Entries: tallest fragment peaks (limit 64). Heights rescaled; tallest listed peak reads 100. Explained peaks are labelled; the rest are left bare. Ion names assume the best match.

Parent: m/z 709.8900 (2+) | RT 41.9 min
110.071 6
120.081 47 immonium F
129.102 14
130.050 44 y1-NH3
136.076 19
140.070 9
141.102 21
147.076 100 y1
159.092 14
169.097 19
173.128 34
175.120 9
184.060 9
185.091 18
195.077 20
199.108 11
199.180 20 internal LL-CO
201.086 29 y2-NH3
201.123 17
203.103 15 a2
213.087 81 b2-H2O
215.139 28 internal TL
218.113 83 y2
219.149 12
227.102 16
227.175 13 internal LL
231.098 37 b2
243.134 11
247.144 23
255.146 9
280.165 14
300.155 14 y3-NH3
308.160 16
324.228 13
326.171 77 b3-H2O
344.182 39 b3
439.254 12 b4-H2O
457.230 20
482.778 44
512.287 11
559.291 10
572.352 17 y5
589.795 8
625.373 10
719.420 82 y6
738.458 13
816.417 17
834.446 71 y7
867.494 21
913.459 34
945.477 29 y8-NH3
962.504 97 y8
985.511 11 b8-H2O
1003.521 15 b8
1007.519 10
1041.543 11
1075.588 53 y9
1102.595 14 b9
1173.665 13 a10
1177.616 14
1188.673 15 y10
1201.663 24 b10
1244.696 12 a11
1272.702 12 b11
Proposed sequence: ETLLQDFRVVAQ 90%
Mods: none
Elemental formula: C63H103N17O20
Theoretical neutral mass: 1417.7565 Da
Precursor mass error: +6.3 ppm
Bonds covered: 10 of 11
Source protein: Protein AMBP (AMBP, P02760)
Protein's organism: Homo sapiens
Measured neutral mass: 1417.765 Da

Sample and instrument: Taxon: Homo sapiens. Sample conditions: material: urine; clinical group: healthy; extract: protein fraction (ultrafiltration retentate, digested); fraction: fraction 3-5; method: LC-MS/MS, Q Exactive. Fragmentation was carried out by HCD.